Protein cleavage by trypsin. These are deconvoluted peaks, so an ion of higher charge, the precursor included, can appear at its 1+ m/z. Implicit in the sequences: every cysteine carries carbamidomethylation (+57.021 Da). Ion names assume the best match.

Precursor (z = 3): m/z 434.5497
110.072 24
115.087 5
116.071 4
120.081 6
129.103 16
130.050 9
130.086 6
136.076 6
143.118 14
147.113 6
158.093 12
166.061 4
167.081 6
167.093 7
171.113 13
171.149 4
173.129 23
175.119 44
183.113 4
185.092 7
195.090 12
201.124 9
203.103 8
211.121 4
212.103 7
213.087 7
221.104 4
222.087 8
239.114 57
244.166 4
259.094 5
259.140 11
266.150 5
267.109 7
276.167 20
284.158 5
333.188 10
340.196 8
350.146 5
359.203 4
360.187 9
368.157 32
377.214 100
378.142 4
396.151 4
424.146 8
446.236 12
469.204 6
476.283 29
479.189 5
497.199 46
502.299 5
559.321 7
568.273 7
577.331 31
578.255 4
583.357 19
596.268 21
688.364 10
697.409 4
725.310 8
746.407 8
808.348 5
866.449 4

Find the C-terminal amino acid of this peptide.
That is arginine (R).

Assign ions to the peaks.
175.119 -> y_1 | 276.167 -> y_2 | 377.214 -> y_3 | 476.283 -> y_4 | 577.331 -> y_5 | 239.114 -> b_2 | 368.157 -> b_3 | 497.199 -> b_4 | 596.268 -> b_5 | 725.310 -> b_6 | 158.093 -> y_1-NH3 | 259.140 -> y_2-NH3 | 359.203 -> y_3-H2O | 360.187 -> y_3-NH3 | 559.321 -> y_5-H2O | 688.364 -> y_6-H2O | 221.104 -> b_2-H2O | 350.146 -> b_3-H2O | 479.189 -> b_4-H2O | 578.255 -> b_5-H2O | 808.348 -> b_7-H2O | 211.121 -> a_2 | 469.204 -> a_4 | 568.273 -> a_5 | 173.129 -> int(TV-CO) | 183.113 -> int(TV-H2O) | 185.092 -> int(TT-H2O) | 201.124 -> int(TV) | 203.103 -> int(TT) | 259.094 -> int(EE) | 267.109 -> int(HE) | 378.142 -> int(HEE-H2O) | 396.151 -> int(HEE) | 110.072 -> imm(H)

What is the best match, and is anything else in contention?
{"THEEVETVTTR": "99%"}

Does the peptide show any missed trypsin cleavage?
Zero.

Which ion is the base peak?
What appears at m/z 377.214 is y_3, namely the last 3 residues (TTR), charge 1+.